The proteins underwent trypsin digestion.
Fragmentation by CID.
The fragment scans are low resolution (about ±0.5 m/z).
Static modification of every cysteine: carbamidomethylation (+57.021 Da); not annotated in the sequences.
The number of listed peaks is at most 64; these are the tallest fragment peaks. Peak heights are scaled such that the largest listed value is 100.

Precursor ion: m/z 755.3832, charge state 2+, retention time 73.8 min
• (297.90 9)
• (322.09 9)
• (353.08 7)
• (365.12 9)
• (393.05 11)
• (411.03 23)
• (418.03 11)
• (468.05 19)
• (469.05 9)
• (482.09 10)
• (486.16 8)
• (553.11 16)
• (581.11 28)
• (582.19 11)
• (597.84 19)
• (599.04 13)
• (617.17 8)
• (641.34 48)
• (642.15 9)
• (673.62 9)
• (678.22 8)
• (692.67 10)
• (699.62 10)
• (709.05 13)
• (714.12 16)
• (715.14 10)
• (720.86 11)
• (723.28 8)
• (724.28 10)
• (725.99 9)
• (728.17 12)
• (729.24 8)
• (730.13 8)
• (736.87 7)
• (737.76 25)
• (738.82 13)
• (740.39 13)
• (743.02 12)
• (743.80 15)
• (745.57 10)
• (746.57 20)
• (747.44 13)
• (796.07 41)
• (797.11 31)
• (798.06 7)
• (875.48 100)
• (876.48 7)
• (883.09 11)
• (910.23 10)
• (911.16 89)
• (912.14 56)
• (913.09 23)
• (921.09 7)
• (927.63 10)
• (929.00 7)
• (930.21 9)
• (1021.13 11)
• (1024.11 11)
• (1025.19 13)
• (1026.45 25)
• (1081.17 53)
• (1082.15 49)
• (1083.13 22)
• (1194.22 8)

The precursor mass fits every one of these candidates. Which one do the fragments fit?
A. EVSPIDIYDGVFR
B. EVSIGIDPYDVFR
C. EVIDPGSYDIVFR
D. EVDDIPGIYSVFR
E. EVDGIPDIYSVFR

EVSIGIDPYDVFR, candidate B.

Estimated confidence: 99%
Fragment ions:
- y2, 322.09
- y6, 796.07
- y7, 911.16
- y9, 1081.17
- y10²⁺, 597.84
- y11²⁺, 641.34
- b5, 486.16
- b7, 714.12
- b3-H2O, 297.90
- b4-H2O, 411.03
- b5-H2O, 468.05
- b6-H2O, 581.11
- b6-H2O iso1, 582.19
- y7 iso1, 912.14